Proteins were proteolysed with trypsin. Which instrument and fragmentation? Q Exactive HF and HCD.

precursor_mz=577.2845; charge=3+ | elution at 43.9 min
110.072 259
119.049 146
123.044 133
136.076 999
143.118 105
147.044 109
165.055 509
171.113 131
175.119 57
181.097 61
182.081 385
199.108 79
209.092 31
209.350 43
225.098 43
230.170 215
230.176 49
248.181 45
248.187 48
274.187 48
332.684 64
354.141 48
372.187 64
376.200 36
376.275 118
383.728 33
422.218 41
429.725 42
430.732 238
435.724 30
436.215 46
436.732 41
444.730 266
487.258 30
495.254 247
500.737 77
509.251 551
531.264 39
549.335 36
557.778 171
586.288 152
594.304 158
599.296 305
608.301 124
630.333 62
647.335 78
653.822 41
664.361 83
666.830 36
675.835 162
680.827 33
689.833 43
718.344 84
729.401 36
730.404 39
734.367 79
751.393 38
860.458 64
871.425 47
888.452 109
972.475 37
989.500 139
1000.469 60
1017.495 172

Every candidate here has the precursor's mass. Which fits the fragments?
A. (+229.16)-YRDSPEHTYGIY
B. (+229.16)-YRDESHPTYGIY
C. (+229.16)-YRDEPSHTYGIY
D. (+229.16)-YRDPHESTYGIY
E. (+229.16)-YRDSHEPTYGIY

The peptide is (+229.16)-YRDSHEPTYGIY (E).

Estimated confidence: almost certain
Fragment ions:
  136.076 immonium Y
  509.251 b6 2+
  182.081 y1
  599.296 b8-H2O 2+
  444.730 b5 2+
  110.072 immonium H
  230.170 tag ion
  1017.495 b6
  557.778 b7 2+
  989.500 a6
  171.113 int(GI)
  608.301 b8 2+
  888.452 b5
  143.118 int(GI-CO)
  718.344 b10 2+
  664.361 b3
  199.108 int(PT)
  734.367 b4-NH3
  647.335 b3-NH3
  500.737 b6-NH3 2+
  860.458 a5
  332.684 b3 2+
  181.097 int(PT-H2O)
  1000.469 b6-NH3
  354.141 int(SHE)
  871.425 b5-NH3
  436.215 b5-NH3 2+
  689.833 b9 2+
  225.098 int(SH)
  751.393 b4
  549.335 b2
  376.200 b4 2+
  680.827 b9-H2O 2+
  435.724 b5-H2O 2+